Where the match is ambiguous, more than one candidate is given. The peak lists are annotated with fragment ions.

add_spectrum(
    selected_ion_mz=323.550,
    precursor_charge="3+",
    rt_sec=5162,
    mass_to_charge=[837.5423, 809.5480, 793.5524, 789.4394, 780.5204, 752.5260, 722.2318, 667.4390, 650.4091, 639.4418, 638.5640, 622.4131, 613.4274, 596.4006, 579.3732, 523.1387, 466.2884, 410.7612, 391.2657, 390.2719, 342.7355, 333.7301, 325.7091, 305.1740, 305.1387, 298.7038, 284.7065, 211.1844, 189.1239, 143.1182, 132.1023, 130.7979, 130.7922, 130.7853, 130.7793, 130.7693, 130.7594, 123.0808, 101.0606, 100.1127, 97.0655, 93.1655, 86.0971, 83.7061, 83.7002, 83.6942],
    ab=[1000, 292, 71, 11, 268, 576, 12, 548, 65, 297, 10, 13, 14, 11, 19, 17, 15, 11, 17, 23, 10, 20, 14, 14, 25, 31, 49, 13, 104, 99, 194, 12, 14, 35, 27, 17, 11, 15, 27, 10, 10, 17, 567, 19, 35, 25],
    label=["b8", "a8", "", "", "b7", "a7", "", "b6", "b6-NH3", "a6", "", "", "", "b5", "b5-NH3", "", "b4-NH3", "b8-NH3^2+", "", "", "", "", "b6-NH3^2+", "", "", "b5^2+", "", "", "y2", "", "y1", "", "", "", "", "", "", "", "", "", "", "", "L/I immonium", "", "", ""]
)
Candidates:
  RRLGLALGL	firm, 98%
Calculated monoisotopic mass: 967.6291 Da
Bond coverage: 4 of 8
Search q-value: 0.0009
Source protein: Reticulocalbin-1 (RCN1, Q15293)
Location: 8-16
Observed mass: 967.628 Da
Stretches of unproven order: R1-L5

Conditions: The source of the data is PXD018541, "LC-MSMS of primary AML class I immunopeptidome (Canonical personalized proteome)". The sample analysed here came from Homo sapiens. Experimental condition: material: xenograft tumor from NSG mouse; clinical group: acute myeloid leukemia; extract: MHC class I peptides. The peptides were analyzed without enzymatic digestion. These spectra were measured on Q Exactive HF.